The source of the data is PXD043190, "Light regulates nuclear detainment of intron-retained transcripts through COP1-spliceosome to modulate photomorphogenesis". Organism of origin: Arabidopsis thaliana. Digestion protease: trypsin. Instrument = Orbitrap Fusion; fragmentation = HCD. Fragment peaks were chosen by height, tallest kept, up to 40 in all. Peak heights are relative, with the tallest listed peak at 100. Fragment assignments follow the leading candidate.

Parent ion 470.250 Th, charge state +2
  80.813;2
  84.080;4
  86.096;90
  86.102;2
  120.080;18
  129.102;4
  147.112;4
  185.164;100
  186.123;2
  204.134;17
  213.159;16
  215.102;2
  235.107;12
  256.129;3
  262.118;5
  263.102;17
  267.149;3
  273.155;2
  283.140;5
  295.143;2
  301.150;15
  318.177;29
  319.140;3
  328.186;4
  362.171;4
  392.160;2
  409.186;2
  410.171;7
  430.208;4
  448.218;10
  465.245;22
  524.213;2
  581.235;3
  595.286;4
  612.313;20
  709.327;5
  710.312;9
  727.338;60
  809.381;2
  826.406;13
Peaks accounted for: y1 = 147.11; y2 = 204.13; y3 = 318.18; y4 = 465.25; y5 = 612.31; y6 = 727.34; y7 = 826.41; b2 = 213.16; b3 = 328.19; y1-H2O = 129.10; y2-H2O = 186.12; y3-NH3 = 301.15; y4-NH3 = 448.22; y5-NH3 = 595.29; y6-H2O = 709.33; y6-NH3 = 710.31; y7-NH3 = 809.38; a2 = 185.16; int VD = 215.10; int DF-CO = 235.11; int FN = 262.12; int DF = 263.10; int FF-CO = 267.15; int FF = 295.14; int FNG = 319.14; int VDF = 362.17; int FFN = 409.19; int DFF = 410.17; int DFFN = 524.21; imm. K-NH3 = 84.08; imm. L/I = 86.10; imm. F = 120.08
Best candidate: LVDFFNGK [99%]
Mods: none
Calculated mass: 938.4862 Da
Explained intensity: 96%
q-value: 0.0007
Protein: Heat shock 70 kDa protein 3 (HSP70-3, O65719)
Position in protein: 356-363
Taxon: Arabidopsis thaliana
Peptide ends: one end was not made by the enzyme
Order not shown by the fragments: none